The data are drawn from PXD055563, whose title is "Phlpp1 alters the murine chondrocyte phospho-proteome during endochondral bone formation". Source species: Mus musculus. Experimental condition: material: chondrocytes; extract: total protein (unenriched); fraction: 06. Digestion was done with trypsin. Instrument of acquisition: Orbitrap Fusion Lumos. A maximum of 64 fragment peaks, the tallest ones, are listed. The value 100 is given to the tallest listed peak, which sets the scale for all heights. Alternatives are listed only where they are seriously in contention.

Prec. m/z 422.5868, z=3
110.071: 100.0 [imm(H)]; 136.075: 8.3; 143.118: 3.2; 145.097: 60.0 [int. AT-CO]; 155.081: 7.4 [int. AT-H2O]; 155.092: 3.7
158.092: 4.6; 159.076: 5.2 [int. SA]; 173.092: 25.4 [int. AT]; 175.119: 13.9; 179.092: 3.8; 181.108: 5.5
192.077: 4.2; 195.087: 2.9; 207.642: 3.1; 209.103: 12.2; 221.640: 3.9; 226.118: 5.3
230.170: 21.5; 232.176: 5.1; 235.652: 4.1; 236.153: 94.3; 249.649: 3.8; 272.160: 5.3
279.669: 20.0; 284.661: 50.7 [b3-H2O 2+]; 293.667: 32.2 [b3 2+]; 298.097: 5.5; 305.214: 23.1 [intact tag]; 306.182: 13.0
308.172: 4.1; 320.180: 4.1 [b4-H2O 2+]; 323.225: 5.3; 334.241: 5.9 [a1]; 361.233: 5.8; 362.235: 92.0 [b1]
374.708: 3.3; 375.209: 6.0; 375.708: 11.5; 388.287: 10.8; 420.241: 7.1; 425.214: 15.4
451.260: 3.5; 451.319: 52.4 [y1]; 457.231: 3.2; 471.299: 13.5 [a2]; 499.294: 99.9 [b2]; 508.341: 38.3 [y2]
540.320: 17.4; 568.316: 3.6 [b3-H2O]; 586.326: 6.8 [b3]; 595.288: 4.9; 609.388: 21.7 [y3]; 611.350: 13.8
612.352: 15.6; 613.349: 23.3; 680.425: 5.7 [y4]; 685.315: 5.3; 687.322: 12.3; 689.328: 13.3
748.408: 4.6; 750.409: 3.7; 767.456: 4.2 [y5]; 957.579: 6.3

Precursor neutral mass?
1264.739 Da, where the mass equals 3 times (m/z − 1.00728).

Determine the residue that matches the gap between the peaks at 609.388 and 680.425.
The gap is 71.037, which matches alanine (A), residue mass 71.037.

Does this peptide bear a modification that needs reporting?
Yes (a TMTpro tag on the N-terminus and a TMTpro tag on K7).

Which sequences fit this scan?
(tmtpro)-GHSATGK(tmtpro)
Confidence: very high